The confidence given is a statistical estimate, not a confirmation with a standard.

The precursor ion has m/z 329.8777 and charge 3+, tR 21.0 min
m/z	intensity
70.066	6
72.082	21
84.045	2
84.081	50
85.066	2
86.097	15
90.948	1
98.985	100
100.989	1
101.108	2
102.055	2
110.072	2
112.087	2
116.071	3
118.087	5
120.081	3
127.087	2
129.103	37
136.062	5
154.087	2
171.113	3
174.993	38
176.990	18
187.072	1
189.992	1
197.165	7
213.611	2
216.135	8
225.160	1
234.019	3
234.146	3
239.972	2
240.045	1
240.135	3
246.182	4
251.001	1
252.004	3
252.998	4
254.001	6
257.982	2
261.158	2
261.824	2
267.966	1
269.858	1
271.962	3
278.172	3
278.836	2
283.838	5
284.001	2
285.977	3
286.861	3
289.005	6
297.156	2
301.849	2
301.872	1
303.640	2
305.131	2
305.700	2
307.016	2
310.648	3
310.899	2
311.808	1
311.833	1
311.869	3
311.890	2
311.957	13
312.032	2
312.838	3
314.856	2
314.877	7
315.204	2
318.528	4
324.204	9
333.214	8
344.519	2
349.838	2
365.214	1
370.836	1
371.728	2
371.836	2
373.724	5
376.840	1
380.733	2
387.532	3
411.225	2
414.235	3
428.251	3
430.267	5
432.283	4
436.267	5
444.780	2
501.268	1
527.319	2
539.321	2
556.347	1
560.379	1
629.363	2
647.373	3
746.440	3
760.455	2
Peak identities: 118.087 = y1 +V, 246.182 = y2 +K, 333.214 = y3 +S, 432.283 = y4 +V, 560.379 = y5 +K, 746.440 = y7 +GE, 373.724 = y7++, 430.267 = y8++ +I, 428.251 = b4, 556.347 = b5 +K, 371.728 = b7++ +VS, 315.204 = y3-H2O, 365.214 = y7-NH3++, 225.160 = b2-NH3, 411.225 = b4-NH3, 539.321 = b5-NH3, 101.108 = a1, 324.204 = parent-NH3+++, 72.082 = imm. V, 84.045 = imm. E-H2O, 84.081 = imm. K-NH3, 86.097 = imm. L/I, 102.055 = imm. E
Best candidate: KIGEKVSKV
Estimated probability: 0.99
Modified residues: none | Chemical formula: C44H82N12O13 | Calculated mass: 986.6124 Da | Explained intensity: 27% | Bond coverage: 7 of 8 | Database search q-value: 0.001

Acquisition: The sample was obtained from Homo sapiens. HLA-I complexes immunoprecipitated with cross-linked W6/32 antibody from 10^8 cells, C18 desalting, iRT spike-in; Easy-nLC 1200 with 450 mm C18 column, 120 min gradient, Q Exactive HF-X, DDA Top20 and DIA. Sample details: strain: HAP1; material: cultured cells; extract: HLA class I immunopeptides (W6/32 immunoprecipitation). Protease treatment was omitted before the peptides were measured. Precursors were fragmented using HCD.